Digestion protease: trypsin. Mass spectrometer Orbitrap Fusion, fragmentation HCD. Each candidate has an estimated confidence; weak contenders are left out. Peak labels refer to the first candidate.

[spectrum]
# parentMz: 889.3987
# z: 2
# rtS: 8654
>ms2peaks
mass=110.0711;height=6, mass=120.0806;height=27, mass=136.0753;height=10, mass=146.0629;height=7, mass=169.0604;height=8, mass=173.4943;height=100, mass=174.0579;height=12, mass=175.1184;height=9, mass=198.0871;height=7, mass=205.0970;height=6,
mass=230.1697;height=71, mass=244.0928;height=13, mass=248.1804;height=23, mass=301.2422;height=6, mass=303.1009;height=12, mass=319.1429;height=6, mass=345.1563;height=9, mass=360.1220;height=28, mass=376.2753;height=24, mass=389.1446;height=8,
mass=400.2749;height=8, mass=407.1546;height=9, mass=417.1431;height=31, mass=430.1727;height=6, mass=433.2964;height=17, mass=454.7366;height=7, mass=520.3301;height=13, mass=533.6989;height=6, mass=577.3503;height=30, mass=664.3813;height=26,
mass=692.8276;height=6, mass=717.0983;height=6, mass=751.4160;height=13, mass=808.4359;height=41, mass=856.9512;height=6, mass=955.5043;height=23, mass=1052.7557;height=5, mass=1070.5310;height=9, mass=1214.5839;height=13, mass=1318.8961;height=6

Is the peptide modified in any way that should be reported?
Affirmative: acetylation on the N-terminus and a TMT 6/10/11-plex tag on K16.

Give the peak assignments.
120.0806: F immonium, 146.0629: a1+, 174.0579: b1+, 205.0970: internal GF, 230.1697: intact tag, 244.0928: internal EGG, 303.1009: b2+, 360.1220: b3+, 376.2753: y1+, 407.1546: internal FGSD, 417.1431: b4+, 433.2964: y2+, 520.3301: y3+, 577.3503: y4+, 664.3813: y5+, 751.4160: y6+, 808.4359: y7+, 955.5043: y8+, 1070.5310: y9+, 1214.5839: y11+

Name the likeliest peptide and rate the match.
(+42.01)-MEGGFGSDFGSSGSGK(+229.16) (prob. 0.99)

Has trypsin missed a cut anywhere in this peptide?
No, none.